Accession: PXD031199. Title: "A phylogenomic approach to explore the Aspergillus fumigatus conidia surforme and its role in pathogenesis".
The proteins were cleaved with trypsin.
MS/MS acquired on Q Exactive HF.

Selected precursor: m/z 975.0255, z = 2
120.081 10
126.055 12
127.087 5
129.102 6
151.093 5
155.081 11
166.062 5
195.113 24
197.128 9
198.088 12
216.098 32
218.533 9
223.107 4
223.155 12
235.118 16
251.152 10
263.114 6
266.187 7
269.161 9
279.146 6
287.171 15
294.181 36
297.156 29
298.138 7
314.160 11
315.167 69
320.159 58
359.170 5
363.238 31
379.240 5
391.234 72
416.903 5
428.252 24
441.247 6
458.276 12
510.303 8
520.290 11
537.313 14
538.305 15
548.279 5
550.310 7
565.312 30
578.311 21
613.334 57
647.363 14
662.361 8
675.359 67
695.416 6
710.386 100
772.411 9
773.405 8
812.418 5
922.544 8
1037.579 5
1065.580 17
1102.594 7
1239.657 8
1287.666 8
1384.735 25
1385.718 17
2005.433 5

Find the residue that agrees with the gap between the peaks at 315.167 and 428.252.
Observed difference: 113.085. Matching residue: leucine or isoleucine (L/I). Residue mass: 113.084.

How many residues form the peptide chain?
18 residues long.

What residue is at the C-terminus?
F, phenylalanine.

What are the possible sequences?
NTVIHPPPVFHPPPVPGF (firm, 99%)

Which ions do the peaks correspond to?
[(120.081, "imm(F)"), (127.087, "int PG-CO"), (155.081, "int PG"), (195.113, "int PP"), (197.128, "int PV"), (198.088, "b_2-H2O"), (216.098, "b_2"), (223.107, "y_2"), (223.155, "int IH-CO"), (235.118, "int HP"), (251.152, "int IH"), (287.171, "a_3"), (294.181, "int PPV"), (297.156, "b_3-H2O"), (298.138, "b_3-NH3"), (315.167, "b_3"), (320.159, "y_3"), (391.234, "int PPPV"), (428.252, "b_4"), (441.247, "int PPVF"), (537.313, "a_5"), (538.305, "int PPPVF"), (548.279, "b_5-NH3"), (565.312, "b_5"), (578.311, "int PPVFH"), (613.334, "y_6"), (662.361, "b_6"), (675.359, "int PPPVFH"), (710.386, "y_7"), (1102.594, "b_10"), (1239.657, "b_11"), (1384.735, "y_13")]

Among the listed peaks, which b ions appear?
b2, b3, b4, b5, b6, b10 and b11.

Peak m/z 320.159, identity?
The peak at m/z 320.159 belongs to y_3, i.e. the last 3 residues (PGF), charge 1+.

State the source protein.
GPI anchored protein, putative (NFIA_106410, A1CX01, Neosartorya fischeri), residues 454 to 471.